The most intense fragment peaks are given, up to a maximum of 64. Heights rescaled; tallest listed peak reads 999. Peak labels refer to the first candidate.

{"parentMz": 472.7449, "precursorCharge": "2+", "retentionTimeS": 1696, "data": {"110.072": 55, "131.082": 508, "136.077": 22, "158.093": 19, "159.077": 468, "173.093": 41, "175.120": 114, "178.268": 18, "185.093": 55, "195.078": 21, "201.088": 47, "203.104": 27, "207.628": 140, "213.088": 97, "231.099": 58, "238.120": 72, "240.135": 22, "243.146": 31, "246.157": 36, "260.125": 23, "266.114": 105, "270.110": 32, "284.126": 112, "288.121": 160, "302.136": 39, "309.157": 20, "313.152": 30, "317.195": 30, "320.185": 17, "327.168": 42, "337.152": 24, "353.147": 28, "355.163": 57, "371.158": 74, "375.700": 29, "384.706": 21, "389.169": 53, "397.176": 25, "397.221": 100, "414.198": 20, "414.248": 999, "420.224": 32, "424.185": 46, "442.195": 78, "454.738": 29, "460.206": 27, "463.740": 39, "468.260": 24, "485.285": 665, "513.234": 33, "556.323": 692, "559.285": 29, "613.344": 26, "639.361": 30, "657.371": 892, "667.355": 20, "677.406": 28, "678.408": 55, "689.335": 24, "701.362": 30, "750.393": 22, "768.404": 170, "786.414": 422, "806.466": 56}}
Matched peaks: 131.082 a2, 158.093 y1-NH3, 159.077 b2, 173.093 TA internal, 175.120 y1, 201.088 AE internal, 203.104 ET-CO internal, 213.088 ET-H2O internal, 231.099 ET internal, 240.135 AAP internal, 243.146 y5^2, 246.157 y2, 260.125 a3, 270.110 b3-H2O, 284.126 AET-H2O internal, 288.121 b3, 302.136 AET internal, 317.195 y3, 320.185 y7-H2O^2, 371.158 b4-H2O, 384.706 y8-H2O^2, 389.169 b4, 397.221 y4-NH3, 414.248 y4, 420.224 y9-H2O^2, 442.195 b5-H2O, 460.206 b5, 463.740 parent-H2O^2, 468.260 y5-NH3, 485.285 y5, 513.234 b6-H2O, 556.323 y6, 639.361 y7-H2O, 657.371 y7, 768.404 y8-H2O, 786.414 y8
Proposed peptides:
* SAETAAPAAR, probability 0.99
Chemical formula: C38H65N13O15
Calculated mass: 943.4723 Da
Error: +3.1 ppm
Explained intensity: 85%
Bond coverage: 8 of 9
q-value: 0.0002
Observed mass: 943.475 Da
Residues the ladder does not order: S1-A2

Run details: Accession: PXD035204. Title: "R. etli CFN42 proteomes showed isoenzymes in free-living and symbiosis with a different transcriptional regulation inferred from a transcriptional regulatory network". Biological source: Rhizobium etli CFN 42. Experimental condition: strain: CFN42; material: bacteroids from root nodules; setting: symbiosis with Phaseolus vulgaris; time: 18 days post-inoculation. Peptides were produced with trypsin as the protease. Instrument and fragmentation method: LTQ, HCD.